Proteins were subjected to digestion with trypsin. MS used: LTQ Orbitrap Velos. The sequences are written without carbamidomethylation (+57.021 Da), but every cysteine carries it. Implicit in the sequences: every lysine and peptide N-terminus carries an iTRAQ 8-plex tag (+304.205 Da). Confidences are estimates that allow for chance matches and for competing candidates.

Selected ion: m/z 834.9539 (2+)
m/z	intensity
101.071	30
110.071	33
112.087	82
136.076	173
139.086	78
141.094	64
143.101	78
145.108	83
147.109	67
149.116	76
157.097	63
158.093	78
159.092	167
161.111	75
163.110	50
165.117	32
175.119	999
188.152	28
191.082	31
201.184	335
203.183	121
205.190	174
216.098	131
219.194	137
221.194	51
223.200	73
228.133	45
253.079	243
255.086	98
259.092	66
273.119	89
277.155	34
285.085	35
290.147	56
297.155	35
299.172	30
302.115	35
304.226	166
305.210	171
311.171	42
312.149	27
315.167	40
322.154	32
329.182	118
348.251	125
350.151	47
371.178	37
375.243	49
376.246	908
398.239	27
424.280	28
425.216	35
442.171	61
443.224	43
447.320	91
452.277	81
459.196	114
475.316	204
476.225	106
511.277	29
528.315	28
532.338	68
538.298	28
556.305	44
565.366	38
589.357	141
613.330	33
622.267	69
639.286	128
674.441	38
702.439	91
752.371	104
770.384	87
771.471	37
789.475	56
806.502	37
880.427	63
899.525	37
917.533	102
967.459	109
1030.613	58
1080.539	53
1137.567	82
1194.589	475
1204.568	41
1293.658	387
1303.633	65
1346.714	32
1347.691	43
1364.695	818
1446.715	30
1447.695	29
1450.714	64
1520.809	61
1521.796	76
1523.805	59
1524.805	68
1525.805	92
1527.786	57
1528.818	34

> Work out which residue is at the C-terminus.
Arginine, i.e. R.

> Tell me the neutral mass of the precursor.
Evaluating 2 × (m/z − 1.00728) gives 1667.893 Da.

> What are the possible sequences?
{"AVGGLSQLYWDR": "99%"}

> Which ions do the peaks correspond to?
* 175.119 = y1
* 290.147 = y2
* 476.225 = y3
* 639.286 = y4
* 752.371 = y5
* 880.427 = y6
* 967.459 = y7
* 1080.539 = y8
* 1137.567 = y9
* 1194.589 = y10
* 1293.658 = y11
* 376.246 = b1
* 475.316 = b2
* 532.338 = b3
* 589.357 = b4
* 702.439 = b5
* 789.475 = b6
* 917.533 = b7
* 1030.613 = b8
* 158.093 = y1-NH3
* 273.119 = y2-NH3
* 459.196 = y3-NH3
* 622.267 = y4-NH3
* 771.471 = b6-H2O
* 899.525 = b7-H2O
* 348.251 = a1
* 447.320 = a2
* 157.097 = internal VG
* 216.098 = internal SQ
* 228.133 = internal GGL
* 277.155 = internal LY
* 302.115 = internal WD
* 311.171 = internal LSQ-H2O
* 315.167 = internal GGLS
* 322.154 = internal YW-CO
* 329.182 = internal LSQ
* 350.151 = internal YW
* 101.071 = Q immonium
* 112.087 = R-NH3 immonium
* 136.076 = Y immonium
* 159.092 = W immonium
* 305.210 = tag ion

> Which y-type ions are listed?
y1, y2, y3, y4, y5, y6, y7, y8, y9, y10 and y11.

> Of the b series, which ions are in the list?
b1, b2, b3, b4, b5, b6, b7 and b8.

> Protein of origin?
Citrate synthase (PHATRDRAFT_30145, B7G9P5), residues 437 to 448.